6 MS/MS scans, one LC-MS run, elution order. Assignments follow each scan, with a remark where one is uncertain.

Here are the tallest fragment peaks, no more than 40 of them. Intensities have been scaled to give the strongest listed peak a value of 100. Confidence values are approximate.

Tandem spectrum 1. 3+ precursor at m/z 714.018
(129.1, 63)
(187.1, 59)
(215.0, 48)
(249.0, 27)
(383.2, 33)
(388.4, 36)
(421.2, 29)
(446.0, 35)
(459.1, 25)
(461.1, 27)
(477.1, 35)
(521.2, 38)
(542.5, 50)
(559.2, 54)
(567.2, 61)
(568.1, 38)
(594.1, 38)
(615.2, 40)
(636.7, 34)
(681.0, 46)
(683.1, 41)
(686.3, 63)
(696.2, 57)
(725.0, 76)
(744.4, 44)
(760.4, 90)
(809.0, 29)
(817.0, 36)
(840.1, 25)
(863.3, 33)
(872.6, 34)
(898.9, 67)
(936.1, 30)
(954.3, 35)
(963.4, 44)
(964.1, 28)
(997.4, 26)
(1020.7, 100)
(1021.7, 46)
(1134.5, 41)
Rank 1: VDEYLAWQHTNTRPHGSK with an M+1 precursor, almost certain
Elemental formula: C94H139N29O29
Share of listed intensity explained: 40%
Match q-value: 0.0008
Order taken from the database: W7-Q8, T10-K18
Ion assignments:
| m/z | ion |
|---|---|
| 129.1 | y1-H2O |
| 187.1 | a2 |
| 215.0 | b2 |
| 681.0 | y6 or y17^3+ |
| 725.0 | y12^2+ |
| 760.4 | y13^2+ |
| 817.0 | y14^2+ |
| 898.9 | y15^2+ |
| 963.4 | y16^2+ |
| 997.4 | y9 |
| 1020.7 | y17^2+ |
| 1134.5 | y10 |

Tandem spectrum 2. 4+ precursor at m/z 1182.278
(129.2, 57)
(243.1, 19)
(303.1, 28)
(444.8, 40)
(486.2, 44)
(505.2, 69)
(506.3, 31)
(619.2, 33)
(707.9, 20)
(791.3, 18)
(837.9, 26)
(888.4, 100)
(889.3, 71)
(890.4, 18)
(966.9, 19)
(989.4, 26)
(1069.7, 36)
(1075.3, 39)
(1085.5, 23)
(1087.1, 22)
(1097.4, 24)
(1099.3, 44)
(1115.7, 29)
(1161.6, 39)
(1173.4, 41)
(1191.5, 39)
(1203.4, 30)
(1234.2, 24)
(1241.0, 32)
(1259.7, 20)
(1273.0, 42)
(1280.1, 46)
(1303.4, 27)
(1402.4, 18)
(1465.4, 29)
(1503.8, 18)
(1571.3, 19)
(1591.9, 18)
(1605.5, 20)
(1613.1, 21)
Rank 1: AKPVKQDQYEENNEEEMEEEEKEQEEALESNTPTANPFNK with an M+1 precursor, less likely; alternatively AKPVKQDQYEEN[+0.9840]NEEEMEEEEKEQEEALESNTPTANPFNK, less likely; alternatively AKPVKQDQYEENN[+0.9840]EEEMEEEEKEQEEALESNTPTANPFNK, less likely; alternatively AKPVKQ[+0.9840]DQYEENNEEEMEEEEKEQEEALESNTPTANPFNK, less likely
Ion assignments (best match):
| m/z | ion |
|---|---|
| 129.2 | y1-H2O |
| 243.1 | y2-H2O |
| 444.8 | y8^2+ |
| 505.2 | y4 |
| 506.3 | y4 iso1 |
| 619.2 | y5 |
| 791.3 | y7 |
| 888.4 | y8 |
| 889.3 | y8 iso1 |
| 966.9 | b16^2+ |
| 989.4 | y9 |
| 1085.5 | y10-H2O |
| 1099.3 | y28^3+ |
| 1203.4 | y21^2+ |
| 1280.1 | b32^3+ |
| 1503.8 | y14 |

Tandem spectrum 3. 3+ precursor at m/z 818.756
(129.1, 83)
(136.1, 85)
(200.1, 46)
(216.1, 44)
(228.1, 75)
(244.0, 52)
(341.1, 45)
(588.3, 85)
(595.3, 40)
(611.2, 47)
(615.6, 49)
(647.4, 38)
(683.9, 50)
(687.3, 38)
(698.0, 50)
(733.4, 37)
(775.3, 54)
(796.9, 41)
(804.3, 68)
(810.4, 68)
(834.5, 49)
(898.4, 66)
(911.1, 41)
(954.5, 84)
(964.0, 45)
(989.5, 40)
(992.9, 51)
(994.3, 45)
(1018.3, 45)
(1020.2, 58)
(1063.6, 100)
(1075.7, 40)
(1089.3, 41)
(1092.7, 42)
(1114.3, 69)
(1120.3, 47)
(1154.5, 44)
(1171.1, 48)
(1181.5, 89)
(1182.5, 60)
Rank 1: INTSMLSQNVGKPVC[+47.9847]FVGRVEK, highly likely
Elemental formula: C104H176N30O34S2
Share of listed intensity explained: 51%
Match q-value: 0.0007
Order taken from the database: S7-N9, G11-K12, P13-C15, G18-E21
Ion assignments:
| m/z | ion |
|---|---|
| 129.1 | y1-H2O |
| 200.1 | a2 |
| 228.1 | b2 |
| 588.3 | y5 |
| 683.9 | y12^2+ |
| 687.3 | y6 |
| 733.4 | y13^2+ |
| 834.5 | y7 |
| 898.4 | y16^2+ |
| 954.5 | y17^2+ |
| 989.5 | b9 |
| 1020.2 | y18^2+ |
| 1063.6 | y19^2+ |
| 1114.3 | y20^2+ |
| 1154.5 | b21^2+ |
| 1171.1 | y21^2+ |
| 1181.5 | y10 |
| 1182.5 | y10 iso1 |

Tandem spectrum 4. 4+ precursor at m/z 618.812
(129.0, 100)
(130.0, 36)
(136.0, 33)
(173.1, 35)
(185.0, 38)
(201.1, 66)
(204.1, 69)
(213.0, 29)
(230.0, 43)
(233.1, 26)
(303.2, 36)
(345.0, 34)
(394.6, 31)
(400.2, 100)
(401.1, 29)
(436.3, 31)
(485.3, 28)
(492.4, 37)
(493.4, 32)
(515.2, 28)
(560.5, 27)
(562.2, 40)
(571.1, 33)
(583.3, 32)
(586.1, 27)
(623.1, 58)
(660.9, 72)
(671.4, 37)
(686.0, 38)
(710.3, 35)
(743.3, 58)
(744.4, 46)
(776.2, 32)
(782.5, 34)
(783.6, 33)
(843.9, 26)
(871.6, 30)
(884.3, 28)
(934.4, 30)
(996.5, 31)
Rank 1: DNDFIYHDRVPDLKDLDPVGK with an M+1 precursor, almost certain
Elemental formula: C110H167N29O36
Share of listed intensity explained: 50%
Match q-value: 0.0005
Order taken from the database: D1-N2, Y6-L13, D15-L16, G20-K21
Ion assignments:
| m/z | ion |
|---|---|
| 129.0 | y1-H2O |
| 136.0 | immonium Y |
| 204.1 | y2 |
| 213.0 | b2-NH3 |
| 230.0 | b2 |
| 303.2 | y3 |
| 345.0 | b3 |
| 400.2 | y4 |
| 401.1 | y4 iso1 |
| 436.3 | y8^2+ |
| 515.2 | y5 |
| 623.1 | y16^3+ |
| 660.9 | y17^3+ |
| 743.3 | y7 |
| 843.9 | y15-NH3^2+ or y15-H2O^2+ |
| 871.6 | y8 |
| 934.4 | y16^2+ |

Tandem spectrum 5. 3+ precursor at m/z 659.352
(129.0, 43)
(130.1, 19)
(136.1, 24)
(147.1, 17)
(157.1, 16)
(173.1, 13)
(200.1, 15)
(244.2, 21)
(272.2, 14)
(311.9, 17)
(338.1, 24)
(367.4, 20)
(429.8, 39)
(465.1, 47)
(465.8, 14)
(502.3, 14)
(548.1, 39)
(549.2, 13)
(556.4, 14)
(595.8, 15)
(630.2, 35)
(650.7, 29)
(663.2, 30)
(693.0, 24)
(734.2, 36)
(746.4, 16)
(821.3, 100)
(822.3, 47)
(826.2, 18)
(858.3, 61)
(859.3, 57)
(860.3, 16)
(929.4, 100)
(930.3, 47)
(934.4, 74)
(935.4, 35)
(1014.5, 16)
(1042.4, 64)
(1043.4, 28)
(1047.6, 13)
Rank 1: unassigned

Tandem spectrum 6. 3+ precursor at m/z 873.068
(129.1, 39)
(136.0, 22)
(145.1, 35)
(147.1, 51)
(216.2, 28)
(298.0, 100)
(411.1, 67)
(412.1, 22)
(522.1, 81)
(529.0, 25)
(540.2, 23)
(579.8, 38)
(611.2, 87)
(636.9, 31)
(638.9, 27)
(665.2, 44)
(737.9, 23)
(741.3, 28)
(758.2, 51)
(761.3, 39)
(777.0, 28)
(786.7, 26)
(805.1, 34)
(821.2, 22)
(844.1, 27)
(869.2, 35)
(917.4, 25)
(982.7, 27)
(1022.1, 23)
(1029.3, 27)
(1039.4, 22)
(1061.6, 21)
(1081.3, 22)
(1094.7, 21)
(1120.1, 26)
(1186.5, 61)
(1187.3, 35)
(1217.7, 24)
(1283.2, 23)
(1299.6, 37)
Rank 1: SGAQAIHPGYGFLSENTEFAELC[+47.9847]K, highly likely
Elemental formula: C114H169N29O40S
Share of listed intensity explained: 55%
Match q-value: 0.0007
Order taken from the database: Q4-H7, P8-F12, S14-E18
Ion assignments:
| m/z | ion |
|---|---|
| 129.1 | y1-H2O |
| 136.0 | immonium Y |
| 145.1 | b2 |
| 147.1 | y1 |
| 216.2 | b3 |
| 298.0 | y2 |
| 411.1 | y3 |
| 412.1 | y3 iso1 |
| 540.2 | y4 |
| 611.2 | y5 |
| 665.2 | b7 |
| 741.3 | y6-NH3 |
| 758.2 | y6 |
| 844.1 | y23^3+ |
| 1039.4 | b11 or b20^2+ |
| 1186.5 | b12 |
| 1187.3 | b12 iso1 |
| 1299.6 | b13 |

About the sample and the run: Derived from Xenopus laevis. Sample conditions: material: egg extract; extract: biotinylated H3.3 N-terminal tail peptide pull-down, streptavidin beads. The peptides come from proteins digested with trypsin. Instrument: Orbitrap Fusion, HCD. Low-resolution MS/MS; allow 0.5 m/z on fragment masses.